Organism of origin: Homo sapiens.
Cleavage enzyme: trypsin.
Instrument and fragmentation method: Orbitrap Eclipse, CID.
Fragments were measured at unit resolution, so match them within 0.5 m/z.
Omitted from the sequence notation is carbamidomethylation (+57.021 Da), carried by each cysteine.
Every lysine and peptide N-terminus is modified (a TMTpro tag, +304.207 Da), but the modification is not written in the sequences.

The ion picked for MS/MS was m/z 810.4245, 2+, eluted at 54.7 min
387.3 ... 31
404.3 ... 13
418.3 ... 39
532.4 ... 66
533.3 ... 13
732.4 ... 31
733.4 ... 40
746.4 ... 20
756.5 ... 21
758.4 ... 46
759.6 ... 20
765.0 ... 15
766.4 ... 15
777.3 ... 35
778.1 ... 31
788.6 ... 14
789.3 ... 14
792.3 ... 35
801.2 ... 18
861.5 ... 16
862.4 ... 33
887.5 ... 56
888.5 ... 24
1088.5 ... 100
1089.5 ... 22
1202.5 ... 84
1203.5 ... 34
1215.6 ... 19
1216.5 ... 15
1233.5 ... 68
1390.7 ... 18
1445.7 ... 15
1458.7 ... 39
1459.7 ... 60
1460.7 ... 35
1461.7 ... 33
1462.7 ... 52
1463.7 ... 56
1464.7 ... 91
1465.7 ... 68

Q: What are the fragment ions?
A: y3 +VLR = 387.3, y6 +CAD = 733.4, y7 +E = 862.4, y9 +PE = 1088.5, y10 +N = 1202.5, b1 +L = 418.3, b2 +N = 532.4, b4 +PE = 758.4, b5 +E = 887.5, b8 +CAD = 1233.5, b10 +VL = 1445.7, b8-H2O = 1215.6, parent-H2O^2 = 801.2, b2 13C = 533.3, b4 13C = 759.6, b5 13C = 888.5, y9 13C = 1089.5, y10 13C = 1203.5

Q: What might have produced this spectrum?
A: LNPEECADVLR (prob. 99%)